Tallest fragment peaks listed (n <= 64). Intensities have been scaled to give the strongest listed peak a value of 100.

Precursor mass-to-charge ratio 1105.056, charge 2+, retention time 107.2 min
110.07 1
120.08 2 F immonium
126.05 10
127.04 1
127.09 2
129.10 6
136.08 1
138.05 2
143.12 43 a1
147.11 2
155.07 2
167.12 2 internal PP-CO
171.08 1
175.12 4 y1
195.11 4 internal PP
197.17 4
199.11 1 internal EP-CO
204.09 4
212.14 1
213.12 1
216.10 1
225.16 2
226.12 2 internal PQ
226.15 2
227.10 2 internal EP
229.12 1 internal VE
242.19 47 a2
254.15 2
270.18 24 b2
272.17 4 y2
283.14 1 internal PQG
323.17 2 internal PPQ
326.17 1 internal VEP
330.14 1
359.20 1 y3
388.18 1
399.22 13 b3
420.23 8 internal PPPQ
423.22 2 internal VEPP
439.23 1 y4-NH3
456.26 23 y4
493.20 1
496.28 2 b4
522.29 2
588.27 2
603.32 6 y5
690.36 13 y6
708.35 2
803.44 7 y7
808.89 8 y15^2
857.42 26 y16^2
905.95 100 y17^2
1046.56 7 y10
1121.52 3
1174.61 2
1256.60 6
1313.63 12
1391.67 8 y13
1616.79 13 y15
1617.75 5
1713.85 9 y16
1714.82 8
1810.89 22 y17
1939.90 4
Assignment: (+57.02)-LVEPPPQGC(+57.02)QGSVISFPSPR
Probability: 0.70

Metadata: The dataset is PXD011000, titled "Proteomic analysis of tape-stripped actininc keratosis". The sample was prepared from Homo sapiens. The study evaluates tape stripping of the stratum corneum as a non-invasive way to profile the skin proteome in actinic keratosis. Tape strips from lesional and normal skin of five patients were analysed by label-free LC-MS/MS, each in two technical replicate injections. Proteins were proteolysed with trypsin. Spectra were recorded on Q Exactive using HCD fragmentation.